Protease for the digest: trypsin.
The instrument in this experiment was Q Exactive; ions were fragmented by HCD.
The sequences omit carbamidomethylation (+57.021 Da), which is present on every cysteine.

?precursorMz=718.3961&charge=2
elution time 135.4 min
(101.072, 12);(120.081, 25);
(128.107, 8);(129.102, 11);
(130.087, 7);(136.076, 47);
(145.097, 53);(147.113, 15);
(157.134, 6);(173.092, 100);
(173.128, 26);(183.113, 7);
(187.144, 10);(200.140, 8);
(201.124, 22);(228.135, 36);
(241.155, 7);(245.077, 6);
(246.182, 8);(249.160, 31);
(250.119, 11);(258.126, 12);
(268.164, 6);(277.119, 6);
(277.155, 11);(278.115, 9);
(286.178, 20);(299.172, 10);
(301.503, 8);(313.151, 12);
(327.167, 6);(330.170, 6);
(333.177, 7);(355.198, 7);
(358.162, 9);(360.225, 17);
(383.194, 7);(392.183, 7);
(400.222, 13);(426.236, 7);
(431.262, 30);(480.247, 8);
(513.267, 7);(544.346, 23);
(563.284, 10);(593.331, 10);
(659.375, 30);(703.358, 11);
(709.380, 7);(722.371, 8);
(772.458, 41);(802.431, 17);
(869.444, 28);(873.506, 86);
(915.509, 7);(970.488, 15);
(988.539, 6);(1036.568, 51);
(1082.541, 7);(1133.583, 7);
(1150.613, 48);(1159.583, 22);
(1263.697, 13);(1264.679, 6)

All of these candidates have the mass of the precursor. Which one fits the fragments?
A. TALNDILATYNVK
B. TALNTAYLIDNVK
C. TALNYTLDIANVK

C, namely TALNYTLDIANVK.

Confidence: almost certain
Peaks accounted for: 129.102: y1-H2O, 130.087: y1-NH3, 136.076: imm(Y), 145.097: a2, 147.113: y1, 173.092: b2, 200.140: internal LN-CO, 228.135: internal LN, 246.182: y2, 250.119: internal NY-CO, 268.164: b3-H2O, 278.115: internal NY, 286.178: b3, 299.172: internal ALN, 360.225: y3, 383.194: b4-NH3, 400.222: b4, 431.262: y4, 544.346: y5, 563.284: b5, 659.375: y6, 772.458: y7, 873.506: y8, 1036.568: y9, 1133.583: y10-NH3, 1150.613: y10, 1263.697: y11